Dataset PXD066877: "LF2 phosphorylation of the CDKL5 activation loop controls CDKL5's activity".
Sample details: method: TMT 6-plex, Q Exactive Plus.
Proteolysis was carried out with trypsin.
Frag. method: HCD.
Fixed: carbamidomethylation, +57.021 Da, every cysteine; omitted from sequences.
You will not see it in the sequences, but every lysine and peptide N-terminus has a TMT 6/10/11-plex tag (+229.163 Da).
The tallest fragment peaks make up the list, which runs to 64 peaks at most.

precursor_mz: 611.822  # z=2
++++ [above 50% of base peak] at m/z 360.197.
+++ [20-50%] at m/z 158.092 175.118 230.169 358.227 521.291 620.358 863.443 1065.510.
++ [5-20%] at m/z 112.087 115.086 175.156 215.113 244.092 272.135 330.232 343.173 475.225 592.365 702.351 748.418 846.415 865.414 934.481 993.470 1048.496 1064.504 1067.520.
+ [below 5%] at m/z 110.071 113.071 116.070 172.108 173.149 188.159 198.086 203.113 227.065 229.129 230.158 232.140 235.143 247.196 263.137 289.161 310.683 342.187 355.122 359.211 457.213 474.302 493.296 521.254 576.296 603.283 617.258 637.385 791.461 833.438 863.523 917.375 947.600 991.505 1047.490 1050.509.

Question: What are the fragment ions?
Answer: {"immonium R-NH3": 112.087, "y1-NH3+": 158.092, "y1+": 175.118, "y2-NH3+": 215.113, "whole tag": 230.169, "y2+": 232.140, "int. YV-CO": 235.143, "int. QD": 244.092, "int. YV": 263.137, "y3-NH3+": 272.135, "y3+": 289.161, "a1+": 330.232, "y4-H2O+": 342.187, "y4-NH3+": 343.173, "b1+": 358.227, "y4+": 360.197, "y5-H2O+": 457.213, "y5+": 475.225, "a2+": 493.296, "b2+": 521.291, "a3+": 592.365, "y6+": 603.283, "b3+": 620.358, "y7+": 702.351, "b4+": 748.418, "b5-NH3+": 846.415, "b5+": 863.443, "y8+": 865.414, "b6+": 934.481, "b7+": 991.505}

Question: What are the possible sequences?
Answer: QYVQDAGGR
Assignment confidence: almost certain

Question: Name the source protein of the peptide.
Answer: Flagellar associated protein (CHLRE_02g081050v5, A0A2K3E0J7), residues 283 to 291.

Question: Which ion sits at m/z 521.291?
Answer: The ion observed at m/z 521.291 is b2+. It represents the first 2 residues (QY), charge 1+.